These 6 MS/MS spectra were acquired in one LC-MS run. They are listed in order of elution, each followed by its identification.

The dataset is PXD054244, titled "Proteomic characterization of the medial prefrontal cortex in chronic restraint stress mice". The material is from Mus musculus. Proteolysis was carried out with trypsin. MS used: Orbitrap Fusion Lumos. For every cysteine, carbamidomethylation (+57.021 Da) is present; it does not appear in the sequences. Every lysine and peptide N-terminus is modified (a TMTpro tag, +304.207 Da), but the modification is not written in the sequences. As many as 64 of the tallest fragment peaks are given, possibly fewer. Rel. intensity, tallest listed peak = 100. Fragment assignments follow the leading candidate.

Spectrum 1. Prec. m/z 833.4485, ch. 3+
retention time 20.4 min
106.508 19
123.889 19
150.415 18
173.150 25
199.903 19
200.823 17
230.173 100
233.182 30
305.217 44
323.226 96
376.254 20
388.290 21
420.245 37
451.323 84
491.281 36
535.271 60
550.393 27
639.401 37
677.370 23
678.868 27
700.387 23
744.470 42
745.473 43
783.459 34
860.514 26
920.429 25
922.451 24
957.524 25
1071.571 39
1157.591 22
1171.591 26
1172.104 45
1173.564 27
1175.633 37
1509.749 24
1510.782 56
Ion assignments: 451.32 (y1+), 639.40 (y3+), 783.46 (y5+), 957.52 (y7+), 1071.57 (y9+), 420.25 (b1+), 535.27 (b2+), 678.87 (b8++), 305.22 (whole tag)
First choice: DDKGSTGSAGGSSGSSTK - highly likely, 90%
Elemental formula: C83[13C]21H175N23[15N]6O40; Bonds covered: 8 of 17; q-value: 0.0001; Protein: SAFB-like transcription modulator (Sltm, Q8CH25); Taxon: Mus musculus

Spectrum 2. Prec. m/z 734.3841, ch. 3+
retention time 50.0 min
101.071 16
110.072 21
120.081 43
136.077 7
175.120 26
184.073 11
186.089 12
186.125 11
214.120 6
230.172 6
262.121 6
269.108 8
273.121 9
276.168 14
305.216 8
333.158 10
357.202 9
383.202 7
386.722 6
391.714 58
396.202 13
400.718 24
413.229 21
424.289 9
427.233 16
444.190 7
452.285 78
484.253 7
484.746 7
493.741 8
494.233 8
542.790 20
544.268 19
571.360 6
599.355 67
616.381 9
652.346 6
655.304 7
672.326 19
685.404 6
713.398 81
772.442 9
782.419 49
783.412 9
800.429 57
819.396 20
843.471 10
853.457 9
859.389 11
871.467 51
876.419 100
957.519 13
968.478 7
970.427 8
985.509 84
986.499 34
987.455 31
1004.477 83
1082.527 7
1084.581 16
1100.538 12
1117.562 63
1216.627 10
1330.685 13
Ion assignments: 175.12 (y1+), 276.17 (y2+), 413.23 (y3+), 544.27 (y4+), 672.33 (y5+), 819.40 (y6+), 876.42 (y7+), 1004.48 (y8+), 1117.56 (y9+), 1216.63 (y10+), 1330.69 (y11+), 452.29 (b1+), 599.36 (b2+), 713.40 (b3+), 800.43 (b4+), 871.47 (b5+), 985.51 (b6+), 1084.58 (b7+), 396.20 (y3-NH3+), 655.30 (y5-NH3+), 859.39 (y7-NH3+), 987.46 (y8-NH3+), 493.74 (y8-H2O++), 494.23 (y8-NH3++), 1100.54 (y9-NH3+), 782.42 (b4-H2O+), 853.46 (b5-H2O+), 968.48 (b6-NH3+), 424.29 (a1+), 571.36 (a2+), 685.40 (a3+), 843.47 (a5+), 957.52 (a6+), 186.09 (int. AN), 186.13 (int. NV-CO), 214.12 (int. NV), 262.12 (int. FN), 269.11 (int. MH), 273.12 (int. NSA), 333.16 (int. QGF), 101.07 (Imm-Q), 110.07 (Imm-H), 120.08 (Imm-F), 305.22 (whole tag)
First choice: FFNSANVLQGFQMHTR - almost certain, 99%
Elemental formula: C93[13C]7H150N26[15N]2O26S; Bonds covered: 15 of 15; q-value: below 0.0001; Protein: MAP kinase-activating death domain protein (Madd, Q80U28); Taxon: Mus musculus

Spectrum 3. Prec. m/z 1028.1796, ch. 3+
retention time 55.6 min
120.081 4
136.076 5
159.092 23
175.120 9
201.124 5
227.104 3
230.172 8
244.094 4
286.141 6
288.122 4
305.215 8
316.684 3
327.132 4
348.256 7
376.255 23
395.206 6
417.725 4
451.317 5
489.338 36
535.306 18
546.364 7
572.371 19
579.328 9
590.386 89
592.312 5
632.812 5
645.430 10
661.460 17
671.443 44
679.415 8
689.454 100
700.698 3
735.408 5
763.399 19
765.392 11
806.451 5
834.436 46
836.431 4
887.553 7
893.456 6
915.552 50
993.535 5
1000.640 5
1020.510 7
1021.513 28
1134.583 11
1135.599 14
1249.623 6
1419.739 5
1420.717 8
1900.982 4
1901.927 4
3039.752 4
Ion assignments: 175.12 (y1+), 395.21 (y3+), 579.33 (y5+), 765.39 (y7+), 893.46 (y8+), 1021.51 (y10+), 1134.58 (y11+), 1249.62 (y12+), 1419.74 (y14+), 535.31 (b2+), 763.40 (b4+), 834.44 (b5+), 1020.51 (b6+), 735.41 (a4+), 286.14 (int. DLG), 288.12 (int. TAD), 136.08 (Imm-Y), 159.09 (Imm-W), 305.22 (whole tag)
First choice: TEPMAWNETADLGLDIGAQGEALGYR - almost certain, 99%
Elemental formula: C128[13C]7H209N33[15N]2O45S; Bonds covered: 13 of 25; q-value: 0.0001; Protein: Catenin beta-1 (Ctnnb1, Q02248); Taxon: Mus musculus

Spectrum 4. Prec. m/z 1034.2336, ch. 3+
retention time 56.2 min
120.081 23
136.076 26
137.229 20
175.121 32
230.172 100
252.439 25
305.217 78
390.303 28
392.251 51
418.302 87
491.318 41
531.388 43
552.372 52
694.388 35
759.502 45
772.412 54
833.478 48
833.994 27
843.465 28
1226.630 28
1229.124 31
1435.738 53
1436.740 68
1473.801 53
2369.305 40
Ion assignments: 175.12 (y1+), 694.39 (y6+), 1435.74 (y12+), 1229.12 (y18++), 418.30 (b1+), 531.39 (b2+), 759.50 (b4+), 390.30 (a1+), 136.08 (Imm-Y), 305.22 (whole tag), 1436.74 (y12+ iso1)
First choice: LILDSEEKEPLEECLAYLTAR - highly likely, 90%
Elemental formula: C125[13C]14H228N28[15N]4O44S; Bonds covered: 7 of 20; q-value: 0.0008; Protein: FAD synthase (Flad1, Q8R123); Taxon: Mus musculus

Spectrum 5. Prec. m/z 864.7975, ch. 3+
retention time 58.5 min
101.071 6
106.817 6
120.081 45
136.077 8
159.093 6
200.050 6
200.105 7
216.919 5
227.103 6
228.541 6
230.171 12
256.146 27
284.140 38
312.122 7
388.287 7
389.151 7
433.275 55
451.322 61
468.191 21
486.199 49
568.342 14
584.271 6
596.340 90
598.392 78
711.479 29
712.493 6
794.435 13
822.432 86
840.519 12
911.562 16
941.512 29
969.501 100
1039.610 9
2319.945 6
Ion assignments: 451.32 (y1+), 598.39 (y2+), 711.48 (y3+), 840.52 (y4+), 911.56 (y5+), 1039.61 (y6+), 433.28 (b1+), 596.34 (b2+), 822.43 (b4+), 969.50 (b5+), 568.34 (a2+), 794.44 (a4+), 941.51 (a5+), 200.11 (int. QA), 227.10 (int. PE), 256.15 (int. PW-CO), 284.14 (int. PW), 486.20 (int. PWSD), 101.07 (Imm-Q), 120.08 (Imm-F), 136.08 (Imm-Y), 159.09 (Imm-W)
First choice: QYPEFPWSDVQAEIFK - almost certain, 99%
Elemental formula: C111[13C]14H180N22[15N]4O33; Bonds covered: 10 of 15; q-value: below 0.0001; Protein: Tubulin--tyrosine ligase-like protein 12 (Ttll12, Q3UDE2); Taxon: Mus musculus

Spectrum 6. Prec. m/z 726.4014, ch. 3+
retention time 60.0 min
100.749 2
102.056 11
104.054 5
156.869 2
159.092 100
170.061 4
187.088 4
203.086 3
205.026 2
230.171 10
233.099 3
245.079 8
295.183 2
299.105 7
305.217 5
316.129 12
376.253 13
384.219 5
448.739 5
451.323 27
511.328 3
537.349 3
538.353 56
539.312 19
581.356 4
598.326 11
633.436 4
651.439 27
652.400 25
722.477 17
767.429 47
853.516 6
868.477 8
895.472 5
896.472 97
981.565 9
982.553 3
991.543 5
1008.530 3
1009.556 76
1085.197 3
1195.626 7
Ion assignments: 451.32 (y1+), 538.35 (y2+), 651.44 (y3+), 722.48 (y4+), 853.52 (y5+), 982.55 (y6+), 376.25 (b1+), 539.31 (b2+), 652.40 (b3+), 767.43 (b4+), 896.47 (b5+), 1009.56 (b6+), 1195.63 (b7+), 991.54 (b6-H2O+), 868.48 (a5+), 981.57 (a6+), 203.09 (int. MA), 245.08 (int. DE), 316.13 (int. WE), 102.06 (Imm-E), 104.05 (Imm-M), 159.09 (Imm-W), 305.22 (whole tag)
First choice: AYIDELWEMALSK - almost certain, 99%
Elemental formula: C88[13C]14H159N17[15N]4O28S; Bonds covered: 12 of 12; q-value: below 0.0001; Protein: Exocyst complex component 6B (Exoc6b, A6H5Z3); Taxon: Mus musculus